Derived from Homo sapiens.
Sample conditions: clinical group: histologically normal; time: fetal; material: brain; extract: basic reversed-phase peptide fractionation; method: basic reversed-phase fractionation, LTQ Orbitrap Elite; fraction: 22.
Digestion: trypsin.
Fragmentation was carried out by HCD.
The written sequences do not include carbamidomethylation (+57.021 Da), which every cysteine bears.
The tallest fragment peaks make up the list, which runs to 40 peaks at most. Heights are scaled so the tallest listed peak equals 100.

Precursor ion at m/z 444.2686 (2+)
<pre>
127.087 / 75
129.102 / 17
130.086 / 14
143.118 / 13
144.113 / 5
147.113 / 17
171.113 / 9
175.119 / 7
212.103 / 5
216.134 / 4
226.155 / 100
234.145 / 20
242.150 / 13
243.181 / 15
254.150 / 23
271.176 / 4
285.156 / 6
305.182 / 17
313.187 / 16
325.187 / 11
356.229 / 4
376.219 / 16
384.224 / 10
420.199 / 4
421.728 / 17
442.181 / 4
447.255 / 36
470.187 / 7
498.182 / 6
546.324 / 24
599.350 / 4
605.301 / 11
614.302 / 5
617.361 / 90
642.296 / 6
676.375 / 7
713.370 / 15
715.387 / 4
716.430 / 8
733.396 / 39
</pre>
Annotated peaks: 129.102: y1-H2O, 130.086: y1-NH3, 143.118: int VA-CO, 144.113: a1, 147.113: y1, 171.113: int VA, 216.134: y2-H2O, 234.145: y2, 242.150: int AVA, 243.181: a2, 254.150: b2-NH3, 271.176: b2, 305.182: y3, 313.187: int AVAA, 325.187: b3-NH3, 376.219: y4, 447.255: y5, 546.324: y6, 599.350: y7-H2O, 617.361: y7, 716.430: y8
Leading candidate: (+43.01)-KVAVAAASK
Confidence: very strong
PTMs: carbamylation on the N-terminus
Calculated monoisotopic mass: 886.5236 Da
Error: -1.1 ppm
Bond coverage: 8 of 8
Taxon: Homo sapiens
Observed mass: 886.523 Da
Order not fixed by the main ion series: none